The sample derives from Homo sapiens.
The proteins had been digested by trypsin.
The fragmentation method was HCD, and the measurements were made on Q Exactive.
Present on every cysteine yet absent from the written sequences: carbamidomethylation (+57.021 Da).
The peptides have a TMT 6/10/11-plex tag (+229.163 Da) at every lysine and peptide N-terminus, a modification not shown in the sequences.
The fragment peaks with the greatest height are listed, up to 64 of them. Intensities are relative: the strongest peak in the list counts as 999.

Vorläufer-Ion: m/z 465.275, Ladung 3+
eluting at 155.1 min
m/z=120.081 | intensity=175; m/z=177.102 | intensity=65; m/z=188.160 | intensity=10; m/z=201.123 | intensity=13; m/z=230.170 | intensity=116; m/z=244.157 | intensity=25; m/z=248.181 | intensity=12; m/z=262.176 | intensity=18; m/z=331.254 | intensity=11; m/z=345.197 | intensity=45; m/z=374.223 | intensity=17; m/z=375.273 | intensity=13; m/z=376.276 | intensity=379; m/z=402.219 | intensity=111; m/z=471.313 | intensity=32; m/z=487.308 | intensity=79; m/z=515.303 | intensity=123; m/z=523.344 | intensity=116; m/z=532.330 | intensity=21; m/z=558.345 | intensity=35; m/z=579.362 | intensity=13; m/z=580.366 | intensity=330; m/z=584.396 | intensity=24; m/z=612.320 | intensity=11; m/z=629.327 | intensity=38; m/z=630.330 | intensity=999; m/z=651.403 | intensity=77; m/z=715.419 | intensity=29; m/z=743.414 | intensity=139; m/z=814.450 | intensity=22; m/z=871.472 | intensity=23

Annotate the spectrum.
376.276 -> y1 +K | 523.344 -> y2 +F | 262.176 -> y2^2 | 580.366 -> y3 +G | 651.403 -> y4 +A | 345.197 -> b1 +D | 402.219 -> b2 +G | 515.303 -> b3 +I | 630.330 -> b4 +D | 743.414 -> b5 +L | 814.450 -> b6 +A | 871.472 -> b7 +G | 612.320 -> b4-H2O | 374.223 -> a2 | 487.308 -> a3 | 715.419 -> a5 | 120.081 -> immonium F | 230.170 -> tag ion

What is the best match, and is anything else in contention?
DGIDLAGFK (prob. 99%)

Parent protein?
Collagen alpha-1(XIV) chain (COL14A1, Q05707), residues 1223 to 1231.

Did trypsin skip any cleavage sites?
The peptide contains none.